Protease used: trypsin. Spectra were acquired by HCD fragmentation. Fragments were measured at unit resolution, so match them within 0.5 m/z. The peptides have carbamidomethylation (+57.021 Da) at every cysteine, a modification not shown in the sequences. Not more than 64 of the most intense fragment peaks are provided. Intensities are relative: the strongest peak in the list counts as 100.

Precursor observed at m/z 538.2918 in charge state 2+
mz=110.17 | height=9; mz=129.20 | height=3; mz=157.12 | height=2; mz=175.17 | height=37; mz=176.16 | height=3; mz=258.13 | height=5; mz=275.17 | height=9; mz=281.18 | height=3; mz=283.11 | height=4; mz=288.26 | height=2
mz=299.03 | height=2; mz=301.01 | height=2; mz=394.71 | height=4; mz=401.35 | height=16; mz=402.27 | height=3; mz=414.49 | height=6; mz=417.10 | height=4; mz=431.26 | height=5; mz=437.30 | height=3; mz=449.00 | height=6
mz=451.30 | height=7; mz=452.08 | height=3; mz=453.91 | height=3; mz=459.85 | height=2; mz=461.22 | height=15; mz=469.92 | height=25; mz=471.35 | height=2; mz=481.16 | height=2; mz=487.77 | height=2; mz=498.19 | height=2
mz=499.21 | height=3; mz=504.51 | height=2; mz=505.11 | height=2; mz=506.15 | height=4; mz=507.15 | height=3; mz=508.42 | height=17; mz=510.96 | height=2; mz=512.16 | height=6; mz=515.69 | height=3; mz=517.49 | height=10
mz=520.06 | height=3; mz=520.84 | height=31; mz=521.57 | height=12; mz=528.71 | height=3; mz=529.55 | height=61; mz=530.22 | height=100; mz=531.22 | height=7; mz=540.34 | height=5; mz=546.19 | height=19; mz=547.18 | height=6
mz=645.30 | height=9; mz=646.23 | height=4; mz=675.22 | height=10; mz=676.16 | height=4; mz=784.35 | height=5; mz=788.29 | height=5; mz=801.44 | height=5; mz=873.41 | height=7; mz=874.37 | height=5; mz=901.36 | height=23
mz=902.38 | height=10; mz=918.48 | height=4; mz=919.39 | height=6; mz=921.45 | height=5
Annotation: 175.17 y1 | 288.26 y2 | 530.22 y4 | 645.30 y5 | 801.44 y6 | 469.92 y7^2 | 275.17 b2 | 431.26 b3 | 546.19 b4 | 675.22 b5 | 788.29 b6 | 901.36 b7 | 157.12 y1-18 | 784.35 y6-17 | 921.45 y7-17 | 401.35 y3 or y6^2 | 529.55 parent-18^2 | 531.22 y4 iso1 | 547.18 b4 iso1 | 646.23 y5 iso1 | 676.16 b5 iso1 | 902.38 b7 iso1
Peptide matches:
  HHRDELLR 0.99
PTMs: none
Mass error: +0.7 ppm
Share of listed intensity explained: 62%
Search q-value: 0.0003
Neutral mass: 1074.569 Da
Order not shown by the fragments: none